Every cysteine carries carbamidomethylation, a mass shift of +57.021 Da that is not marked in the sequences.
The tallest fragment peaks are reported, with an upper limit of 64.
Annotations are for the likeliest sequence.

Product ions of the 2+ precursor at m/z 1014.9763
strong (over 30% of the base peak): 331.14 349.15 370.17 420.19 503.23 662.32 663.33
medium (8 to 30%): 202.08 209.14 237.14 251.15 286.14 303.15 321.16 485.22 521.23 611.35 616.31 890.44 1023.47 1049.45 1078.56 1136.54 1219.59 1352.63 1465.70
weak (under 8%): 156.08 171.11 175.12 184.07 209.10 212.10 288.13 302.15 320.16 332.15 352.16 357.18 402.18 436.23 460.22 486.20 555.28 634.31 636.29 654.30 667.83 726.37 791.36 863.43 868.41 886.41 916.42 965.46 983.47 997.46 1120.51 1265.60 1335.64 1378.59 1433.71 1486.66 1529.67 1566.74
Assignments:
184.07  b2-H2O
202.08  b2
321.16  a3
331.14  b3-H2O
349.15  b3
352.16  y3-H2O
370.17  y3
611.35  y5
726.37  y6
886.41  y7
1023.47  y8
1136.54  y9
1265.60  y10
1352.63  y11
1465.70  y12
1529.67  b13-NH3
Potential peptides:
1) (+43.01)-GTFSQLSELHCDKLHVD (confidence 0.99)
Chemical formula: C86H133N25O30S; Monoisotopic mass: 2027.9371 Da; Matched intensity: 33%; Bonds covered: 11 of 16; Source protein: Hemoglobin subunit delta (HBD, P02042); Protein's organism: Homo sapiens; Observed mass: 2027.938 Da; Residues the ladder does not order: G1-T2, S4-Q5, K13-L14, H15-D17

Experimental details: Biological source: Homo sapiens. Sample details: material: lung tissue; clinical group: adjacent non-tumor lung; method: label-free LC-MS/MS, Q Exactive, basic reversed-phase fractionation; fraction: bRPLC fraction 11. Spectra were acquired by HCD fragmentation.